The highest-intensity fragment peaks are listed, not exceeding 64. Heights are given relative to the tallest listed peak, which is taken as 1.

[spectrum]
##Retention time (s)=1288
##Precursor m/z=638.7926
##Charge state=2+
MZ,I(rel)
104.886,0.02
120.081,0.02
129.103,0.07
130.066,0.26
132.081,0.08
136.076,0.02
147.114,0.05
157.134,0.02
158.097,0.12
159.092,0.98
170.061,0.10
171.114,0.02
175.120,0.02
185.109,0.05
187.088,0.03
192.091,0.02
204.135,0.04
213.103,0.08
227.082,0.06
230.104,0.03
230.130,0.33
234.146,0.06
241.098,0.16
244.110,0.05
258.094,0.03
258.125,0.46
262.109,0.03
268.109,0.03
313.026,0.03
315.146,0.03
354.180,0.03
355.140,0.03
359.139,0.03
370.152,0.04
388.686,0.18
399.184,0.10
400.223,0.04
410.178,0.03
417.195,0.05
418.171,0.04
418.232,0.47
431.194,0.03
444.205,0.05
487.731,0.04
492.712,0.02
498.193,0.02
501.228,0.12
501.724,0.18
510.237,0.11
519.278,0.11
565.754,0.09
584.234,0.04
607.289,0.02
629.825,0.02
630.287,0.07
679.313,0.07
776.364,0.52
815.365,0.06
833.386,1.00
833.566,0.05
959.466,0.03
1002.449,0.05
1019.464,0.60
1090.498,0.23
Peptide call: WAWGPC(+57.02)TPSSK
Match confidence: very strong
Modifications: carbamidomethylation on C6
Formula: C58H81N15O16S
Intensity explained: 76%
Protein match: Midkine (MDK, P21741)
Taxon: Homo sapiens
Neutral mass: 1275.571 Da
Cleavage: one end was not made by the enzyme
Order taken from the database: P8-S9
What each peak is: 147.114 y1; 234.146 y2; 418.232 y4; 519.278 y5; 679.313 y6; 776.364 y7; 388.686 y7 2+; 833.386 y8; 417.195 y8 2+; 1019.464 y9; 510.237 y9 2+; 1090.498 y10; 258.125 b2; 444.205 b3; 501.228 b4; 129.103 y1-H2O; 400.223 y4-H2O; 1002.449 y9-NH3; 501.724 y9-NH3 2+; 230.130 a2; 630.287 parent-NH3 2+; 244.110 int(WG); 258.094 int(PC(+57.02)); 315.146 int(AWG); 359.139 int(PC(+57.02)T); 159.092 W immonium

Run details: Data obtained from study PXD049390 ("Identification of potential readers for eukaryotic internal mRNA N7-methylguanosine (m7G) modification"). Sample source (organism): Homo sapiens. Sample details: strain: HepG2; material: cell lysate; extract: biotinylated RNA probe streptavidin pull-down; fraction: gel band 09. Protease: trypsin. Source instrument: Orbitrap Fusion Lumos.